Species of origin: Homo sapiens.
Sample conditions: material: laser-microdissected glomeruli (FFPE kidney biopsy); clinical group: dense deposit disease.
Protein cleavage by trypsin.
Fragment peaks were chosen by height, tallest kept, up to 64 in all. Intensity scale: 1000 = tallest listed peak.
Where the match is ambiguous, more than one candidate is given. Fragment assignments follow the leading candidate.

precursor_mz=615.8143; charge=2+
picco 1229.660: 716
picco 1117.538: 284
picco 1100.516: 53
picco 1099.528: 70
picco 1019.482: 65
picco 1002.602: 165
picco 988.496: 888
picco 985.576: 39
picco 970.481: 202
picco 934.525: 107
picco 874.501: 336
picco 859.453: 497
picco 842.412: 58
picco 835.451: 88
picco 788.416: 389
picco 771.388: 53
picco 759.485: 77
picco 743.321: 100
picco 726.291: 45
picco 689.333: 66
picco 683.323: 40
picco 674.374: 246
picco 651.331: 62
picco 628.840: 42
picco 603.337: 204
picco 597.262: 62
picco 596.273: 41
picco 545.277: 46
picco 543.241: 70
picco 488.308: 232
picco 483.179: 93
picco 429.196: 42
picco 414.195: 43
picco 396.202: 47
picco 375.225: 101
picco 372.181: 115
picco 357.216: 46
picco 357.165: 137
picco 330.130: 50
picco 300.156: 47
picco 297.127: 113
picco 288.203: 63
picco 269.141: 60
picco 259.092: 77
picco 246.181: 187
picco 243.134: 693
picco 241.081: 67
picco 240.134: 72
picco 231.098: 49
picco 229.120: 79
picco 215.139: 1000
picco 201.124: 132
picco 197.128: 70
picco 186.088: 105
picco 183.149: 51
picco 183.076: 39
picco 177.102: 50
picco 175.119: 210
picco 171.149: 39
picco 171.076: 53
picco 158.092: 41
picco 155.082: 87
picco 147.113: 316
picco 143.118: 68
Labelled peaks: {"y1": 147.11, "int. AN-CO": 158.09, "int. AN": 186.09, "int. DL-CO": 201.12, "a2": 215.14, "int. DL": 229.12, "int. EE-CO": 231.10, "int. EE-H2O": 241.08, "b2": 243.13, "y2": 246.18, "int. EE": 259.09, "int. ADL": 300.16, "int. EEA": 330.13, "y3-H2O": 357.22, "b3": 372.18, "y3": 375.23, "int. ADLE": 429.20, "y4": 488.31, "y5": 603.34, "y6": 674.37, "b7-NH3": 726.29, "b7": 743.32, "y7-NH3": 771.39, "y7": 788.42, "y8": 859.45, "y9-H2O": 970.48, "y9": 988.50, "y10-H2O": 1099.53, "y10-NH3": 1100.52, "y10": 1117.54}
Possible identities:
1. LEEANADLEVK (99%)
Monoisotopic mass: 1229.6139 Da | Bond coverage: 10 of 10 | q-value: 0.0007 | Observed mass: 1229.614 Da | Specificity: one end was not made by the enzyme | Stretches of unproven order: none